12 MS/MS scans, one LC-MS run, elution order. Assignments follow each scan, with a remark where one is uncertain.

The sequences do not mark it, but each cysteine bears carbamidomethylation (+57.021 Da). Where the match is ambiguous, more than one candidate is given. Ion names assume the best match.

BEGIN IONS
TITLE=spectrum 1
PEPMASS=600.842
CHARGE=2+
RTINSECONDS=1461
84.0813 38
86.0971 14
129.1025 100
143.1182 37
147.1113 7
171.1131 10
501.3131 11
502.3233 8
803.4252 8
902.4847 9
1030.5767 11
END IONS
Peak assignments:
- 84.0813: immonium K-NH3
- 86.0971: immonium L/I
- 129.1025: y(1)-H2O+
- 143.1182: a(2)+
- 147.1113: y(1)+
- 171.1131: b(2)+
- 803.4252: y(7)+
- 902.4847: y(8)+
- 1030.5767: y(9)+
Interpretation: AVKVDAIEVEK [strong]

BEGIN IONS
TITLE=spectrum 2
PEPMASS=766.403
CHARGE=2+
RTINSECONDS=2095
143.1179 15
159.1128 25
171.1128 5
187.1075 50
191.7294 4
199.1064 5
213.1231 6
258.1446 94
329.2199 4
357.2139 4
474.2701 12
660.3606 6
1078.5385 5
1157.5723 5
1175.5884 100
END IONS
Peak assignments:
- 143.1179: internal-VA-CO
- 159.1128: a(2)+
- 171.1128: internal-VA
- 187.1075: b(2)+
- 199.1064: internal-PT
- 258.1446: b(3)+
- 329.2199: a(4)+
- 357.2139: b(4)+
- 474.2701: y(4)+
- 660.3606: y(6)+
- 1078.5385: y(10)+
- 1157.5723: y(11)-H2O+
- 1175.5884: y(11)+
Interpretation: SVAVPTTTDSVPTTR [strong]

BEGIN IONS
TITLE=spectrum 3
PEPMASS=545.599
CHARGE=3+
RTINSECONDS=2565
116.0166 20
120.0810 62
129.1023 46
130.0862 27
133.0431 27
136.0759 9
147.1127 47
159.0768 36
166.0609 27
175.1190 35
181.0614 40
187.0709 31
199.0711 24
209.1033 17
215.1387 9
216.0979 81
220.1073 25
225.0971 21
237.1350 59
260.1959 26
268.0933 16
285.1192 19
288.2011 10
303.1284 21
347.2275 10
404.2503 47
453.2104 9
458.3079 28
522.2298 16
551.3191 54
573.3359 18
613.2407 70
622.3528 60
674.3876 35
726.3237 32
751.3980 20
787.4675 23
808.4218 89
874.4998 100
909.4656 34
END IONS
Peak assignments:
- 120.0810: immonium F
- 129.1023: y(1)-H2O+
- 130.0862: y(1)-NH3+
- 133.0431: immonium C(cam)
- 147.1127: y(1)+
- 159.0768: internal-TG
- 187.0709: internal-GE
- 215.1387: internal-LT
- 225.0971: internal-HS
- 237.1350: b(2)+
- 260.1959: y(2)+
- 347.2275: y(3)+
- 404.2503: y(4)+
- 453.2104: b(4)+
- 551.3191: y(5)+
- 613.2407: b(5)+
- 622.3528: y(6)+
- 726.3237: b(6)+
- 751.3980: y(7)+
- 808.4218: y(8)+
- 909.4656: y(9)+
Interpretation: VHSECLTGEAFGSLK [very strong]

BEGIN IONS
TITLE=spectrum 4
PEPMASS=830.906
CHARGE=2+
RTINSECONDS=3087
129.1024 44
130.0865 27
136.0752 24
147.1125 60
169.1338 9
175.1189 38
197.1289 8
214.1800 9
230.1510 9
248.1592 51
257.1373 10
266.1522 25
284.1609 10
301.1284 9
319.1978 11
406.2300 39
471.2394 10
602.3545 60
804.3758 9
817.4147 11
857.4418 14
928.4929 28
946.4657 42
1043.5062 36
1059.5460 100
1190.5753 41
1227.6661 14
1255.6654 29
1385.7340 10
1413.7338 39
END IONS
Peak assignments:
- 136.0752: immonium Y
- 175.1189: y(1)+
- 471.2394: b(4)+
- 804.3758: b(7)+
- 857.4418: y(8)+
- 928.4929: y(9)+
- 1043.5062: y(10)+
- 1190.5753: y(11)+
Interpretation: GLYHFDAGPQTLADR [strong]
Probably co-isolated: VFGERIDEIPVSATK, charge 2, m/z 830.95; its peaks: y(1)+ 147.1125, y(2)+ 248.1592, y(3)+ 319.1978, y(4)+ 406.2300, y(6)+ 602.3545, b(7)+ 817.4147, b(8)+ 946.4657, b(9)+ 1059.5460, b(11)+ 1255.6654, b(13)+ 1413.7338

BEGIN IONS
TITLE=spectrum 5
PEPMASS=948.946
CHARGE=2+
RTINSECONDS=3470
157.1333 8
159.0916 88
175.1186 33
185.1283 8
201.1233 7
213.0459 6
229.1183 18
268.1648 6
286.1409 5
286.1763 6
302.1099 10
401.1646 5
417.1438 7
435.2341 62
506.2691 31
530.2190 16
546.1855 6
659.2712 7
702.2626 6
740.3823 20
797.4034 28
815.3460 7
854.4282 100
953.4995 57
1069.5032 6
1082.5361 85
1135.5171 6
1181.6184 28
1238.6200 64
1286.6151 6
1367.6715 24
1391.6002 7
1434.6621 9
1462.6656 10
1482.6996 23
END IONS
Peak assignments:
- 159.0916: immonium W
- 175.1186: y(1)+
- 201.1233: a(2)+
- 229.1183: b(2)+
- 286.1409: internal-EGV
- 401.1646: internal-DEGV
- 435.2341: y(3)+
- 506.2691: y(4)+
- 530.2190: b(4)+
- 546.1855: internal-DWDE
- 659.2712: b(5)+
- 740.3823: y(6)+
- 797.4034: y(7)+
- 815.3460: b(7)+
- 854.4282: y(8)+
- 953.4995: y(9)+
- 1082.5361: y(10)+
- 1181.6184: y(11)+
- 1238.6200: y(12)+
- 1367.6715: y(13)+
- 1391.6002: b(13)+
- 1434.6621: a(14)+
- 1462.6656: b(14)+
- 1482.6996: y(14)+
Interpretation: IDWDEGVEVGGPHAPYR [very strong]

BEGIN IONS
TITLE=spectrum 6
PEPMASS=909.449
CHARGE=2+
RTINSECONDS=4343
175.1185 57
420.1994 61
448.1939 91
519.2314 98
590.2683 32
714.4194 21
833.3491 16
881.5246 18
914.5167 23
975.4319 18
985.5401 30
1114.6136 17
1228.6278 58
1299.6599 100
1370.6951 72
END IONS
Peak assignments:
- 175.1185: y(1)+
- 420.1994: a(4)+
- 448.1939: b(4)+
- 519.2314: b(5)+
- 590.2683: b(6)+
- 714.4194: y(8)+
- 833.3491: b(8)+
- 914.5167: y(10)+
- 975.4319: b(10)+
- 985.5401: y(11)+
- 1228.6278: y(13)+
- 1299.6599: y(14)+
- 1370.6951: y(15)+
Interpretation: [Gln->pyro-Glu]-QAQHAANEAAEAAAAALAR [strong]

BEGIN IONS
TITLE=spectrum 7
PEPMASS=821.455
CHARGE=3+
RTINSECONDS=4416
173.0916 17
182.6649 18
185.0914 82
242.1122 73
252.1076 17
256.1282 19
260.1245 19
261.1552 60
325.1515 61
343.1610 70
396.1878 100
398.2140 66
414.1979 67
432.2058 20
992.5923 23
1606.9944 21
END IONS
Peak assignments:
- 173.0916: internal-AT
- 242.1122: b(3)-H2O+
- 252.1076: internal-HN
- 260.1245: b(3)+
- 261.1552: y(2)+
- 343.1610: b(4)-H2O+
- 398.2140: y(3)+
- 414.1979: b(5)-H2O+
- 432.2058: b(5)+
- 992.5923: y(9)+
Interpretation: SATTAWLVEQVQRPTLVLAHNK [weak]

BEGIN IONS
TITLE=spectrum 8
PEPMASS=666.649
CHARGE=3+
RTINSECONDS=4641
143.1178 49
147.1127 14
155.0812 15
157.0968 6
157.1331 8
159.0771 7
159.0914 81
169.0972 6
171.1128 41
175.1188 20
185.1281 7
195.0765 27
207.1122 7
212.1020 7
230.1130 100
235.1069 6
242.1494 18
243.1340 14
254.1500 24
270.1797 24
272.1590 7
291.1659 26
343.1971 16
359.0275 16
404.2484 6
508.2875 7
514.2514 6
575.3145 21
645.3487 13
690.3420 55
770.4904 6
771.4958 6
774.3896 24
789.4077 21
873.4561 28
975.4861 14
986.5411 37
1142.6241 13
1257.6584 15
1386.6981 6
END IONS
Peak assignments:
- 143.1178: a(2)+
- 147.1127: y(1)+
- 159.0914: immonium W
- 171.1128: b(2)+
- 207.1122: internal-AY-CO
- 235.1069: internal-AY
- 242.1494: b(3)+
- 291.1659: y(3)+
- 404.2484: y(4)+
- 575.3145: y(6)+
- 690.3420: y(7)+
- 789.4077: y(8)+
- 975.4861: y(9)+
Interpretation: AVAYEGATMEWVDGNIGSK [very strong]
Probably co-isolated: TQIGVLEDGVLVEHYVAR, charge 3, m/z 666.69; its peaks: y(1)+ 175.1188, b(2)+ 230.1130, b(3)+ 343.1971, y(4)+ 508.2875, y(5)+ 645.3487, y(6)+ 774.3896, y(7)+ 873.4561, y(8)+ 986.5411, y(10)+ 1142.6241, y(11)+ 1257.6584, y(12)+ 1386.6981

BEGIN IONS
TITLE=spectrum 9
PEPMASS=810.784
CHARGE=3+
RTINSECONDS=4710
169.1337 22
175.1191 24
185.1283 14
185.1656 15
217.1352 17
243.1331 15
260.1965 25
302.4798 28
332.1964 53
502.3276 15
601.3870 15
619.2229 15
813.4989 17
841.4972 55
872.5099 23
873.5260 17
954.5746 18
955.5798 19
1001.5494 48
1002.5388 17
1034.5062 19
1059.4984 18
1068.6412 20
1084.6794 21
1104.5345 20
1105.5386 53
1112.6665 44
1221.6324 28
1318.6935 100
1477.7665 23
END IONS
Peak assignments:
- 185.1283: internal-AL
- 243.1331: internal-LE
- 260.1965: y(2)+
- 332.1964: internal-FAL
- 502.3276: y(4)+
- 601.3870: y(5)+
- 841.4972: b(8)+
- 872.5099: y(8)+
- 954.5746: b(9)+
- 955.5798: b(9)+ isotope
- 1001.5494: y(9)+
- 1112.6665: b(11)+
- 1221.6324: y(11)+
- 1318.6935: y(12)+
Interpretation: RKAPGFALLGTPGYEGDVVLELK [strong]

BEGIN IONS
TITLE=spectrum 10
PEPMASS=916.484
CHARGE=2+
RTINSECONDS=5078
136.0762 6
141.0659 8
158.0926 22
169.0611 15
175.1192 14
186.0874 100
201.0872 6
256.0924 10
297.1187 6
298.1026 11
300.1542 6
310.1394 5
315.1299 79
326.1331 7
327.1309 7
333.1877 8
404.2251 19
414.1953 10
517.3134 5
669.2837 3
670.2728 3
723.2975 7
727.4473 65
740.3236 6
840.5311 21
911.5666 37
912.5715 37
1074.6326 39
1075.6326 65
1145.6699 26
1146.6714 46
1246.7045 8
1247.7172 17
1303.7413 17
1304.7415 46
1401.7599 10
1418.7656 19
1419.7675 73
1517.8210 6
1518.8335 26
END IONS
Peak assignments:
- 136.0762: immonium Y
- 158.0926: a(2)+
- 169.0611: b(2)-NH3+
- 175.1192: y(1)+
- 186.0874: b(2)+
- 201.0872: internal-AE
- 297.1187: b(3)-H2O+
- 298.1026: b(3)-NH3+
- 300.1542: internal-AEV
- 315.1299: b(3)+
- 333.1877: y(3)+
- 404.2251: y(4)+
- 414.1953: b(4)+
- 517.3134: y(5)+
- 669.2837: b(7)-H2O+
- 670.2728: b(7)-NH3+
- 727.4473: y(7)+
- 740.3236: b(8)-H2O+
- 840.5311: y(8)+
- 911.5666: y(9)+
- 912.5715: y(9)+ isotope
- 1074.6326: y(10)+
- 1145.6699: y(11)+
- 1303.7413: y(13)+
- 1418.7656: y(14)+
- 1517.8210: y(15)+
Interpretation: NAEVDGTAYALPLIASAR [very strong]

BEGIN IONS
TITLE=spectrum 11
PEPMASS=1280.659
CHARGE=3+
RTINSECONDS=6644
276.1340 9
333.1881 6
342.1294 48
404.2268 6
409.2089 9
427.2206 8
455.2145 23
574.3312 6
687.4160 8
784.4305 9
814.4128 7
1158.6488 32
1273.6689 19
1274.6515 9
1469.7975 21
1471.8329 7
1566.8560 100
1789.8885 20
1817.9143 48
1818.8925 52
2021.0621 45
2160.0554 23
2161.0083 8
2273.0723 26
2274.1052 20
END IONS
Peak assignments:
- 333.1881: y(3)+
- 342.1294: internal-PED
- 404.2268: y(4)+
- 455.2145: internal-PEDL
- 574.3312: y(6)+
- 687.4160: y(7)+
- 784.4305: y(8)-H2O+
- 1158.6488: y(12)+
- 1273.6689: y(13)+
- 1274.6515: prec-H2O+++
- 1469.7975: y(15)+
Interpretation: STFQPPRPWIASYAAGVPEDLSPVDGSLVDIVAASAR [weak]

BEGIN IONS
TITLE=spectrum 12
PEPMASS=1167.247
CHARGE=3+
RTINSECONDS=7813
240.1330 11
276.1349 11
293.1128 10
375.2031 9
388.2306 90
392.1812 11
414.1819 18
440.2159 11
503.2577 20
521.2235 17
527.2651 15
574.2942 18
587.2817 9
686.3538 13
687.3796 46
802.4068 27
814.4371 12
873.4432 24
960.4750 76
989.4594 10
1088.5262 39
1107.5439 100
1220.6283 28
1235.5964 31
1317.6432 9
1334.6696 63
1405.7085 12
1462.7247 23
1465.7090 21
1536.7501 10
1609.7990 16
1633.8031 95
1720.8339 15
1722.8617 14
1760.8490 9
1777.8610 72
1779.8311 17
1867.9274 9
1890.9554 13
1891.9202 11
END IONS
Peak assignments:
- 276.1349: internal-AGF
- 293.1128: internal-YE
- 375.2031: internal-NLF
- 388.2306: y(4)+
- 392.1812: b(3)+
- 414.1819: internal-PAMN
- 440.2159: internal-PENV
- 503.2577: y(5)+
- 521.2235: b(4)+
- 527.2651: internal-PAMNL
- 574.2942: y(6)+
- 587.2817: internal-PENVF
- 686.3538: internal-PENVFV
- 687.3796: y(7)+
- 802.4068: y(8)+
- 873.4432: y(9)+
- 960.4750: y(10)+
- 989.4594: b(8)+
- 1088.5262: b(9)+
- 1107.5439: y(11)+
- 1220.6283: y(12)+
- 1235.5964: b(10)+
- 1317.6432: b(11)-NH3+
- 1334.6696: b(11)+
- 1405.7085: b(12)+
- 1462.7247: b(13)+
- 1465.7090: y(14)+
- 1536.7501: y(15)+
- 1609.7990: b(14)+
- 1633.8031: y(16)+
- 1720.8339: y(17)+
- 1722.8617: b(15)+
- 1777.8610: y(18)+
- 1890.9554: y(19)+
Interpretation: DLYEKPENVFVAGFIGSPAMNLFSADLADGGVR [very strong]

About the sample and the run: The biological source of the sample is Microbacterium sp. Experimental condition: strain: HG3. Proteins were proteolysed with trypsin. Run on Q Exactive HF.